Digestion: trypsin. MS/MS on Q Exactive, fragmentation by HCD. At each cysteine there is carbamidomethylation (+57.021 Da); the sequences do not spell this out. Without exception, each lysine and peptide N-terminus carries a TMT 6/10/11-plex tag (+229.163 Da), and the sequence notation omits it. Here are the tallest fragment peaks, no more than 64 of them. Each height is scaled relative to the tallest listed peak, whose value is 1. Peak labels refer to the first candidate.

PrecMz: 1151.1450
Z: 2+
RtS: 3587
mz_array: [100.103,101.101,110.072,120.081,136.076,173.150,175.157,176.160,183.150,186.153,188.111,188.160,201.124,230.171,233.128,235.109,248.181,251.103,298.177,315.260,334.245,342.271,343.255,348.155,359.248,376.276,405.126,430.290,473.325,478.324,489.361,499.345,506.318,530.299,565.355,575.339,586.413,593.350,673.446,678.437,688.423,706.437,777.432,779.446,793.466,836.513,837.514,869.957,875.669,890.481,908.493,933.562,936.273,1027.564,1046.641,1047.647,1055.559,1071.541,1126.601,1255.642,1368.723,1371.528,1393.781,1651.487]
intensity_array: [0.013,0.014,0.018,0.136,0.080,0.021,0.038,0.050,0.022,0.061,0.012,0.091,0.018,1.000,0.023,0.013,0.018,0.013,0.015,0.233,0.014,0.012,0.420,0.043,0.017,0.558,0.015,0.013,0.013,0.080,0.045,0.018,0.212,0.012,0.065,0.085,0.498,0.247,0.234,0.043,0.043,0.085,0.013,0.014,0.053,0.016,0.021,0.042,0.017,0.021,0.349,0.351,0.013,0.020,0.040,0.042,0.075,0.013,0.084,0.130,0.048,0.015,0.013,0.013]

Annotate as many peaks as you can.
376.276 -> y1 +K; 489.361 -> y2 +L; 586.413 -> y3 +P; 673.446 -> y4 +S; 836.513 -> y5 +Y; 933.562 -> y6 +P; 1046.641 -> y7 +L; 343.255 -> b1 +L; 506.318 -> b2 +Y; 593.350 -> b3 +S; 706.437 -> b4 +L; 793.466 -> b5 +S; 908.493 -> b6 +D; 1055.559 -> b7 +F; 1126.601 -> b8 +A; 1255.642 -> b9 +E; 1368.723 -> b10 +L; 359.248 -> y1-NH3; 575.339 -> b3-H2O; 688.423 -> b4-H2O; 890.481 -> b6-H2O; 315.260 -> a1; 478.324 -> a2; 565.355 -> a3; 678.437 -> a4; 1027.564 -> a7; 201.124 -> internal SL; 251.103 -> internal YS; 298.177 -> internal SPL; 348.155 -> internal FAE; 120.081 -> immonium F; 136.076 -> immonium Y; 230.171 -> whole tag; 1047.647 -> y7 isotope

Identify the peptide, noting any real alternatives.
LYSLSDFAELPYSPLK
Confidence: very high
Other contenders: none in contention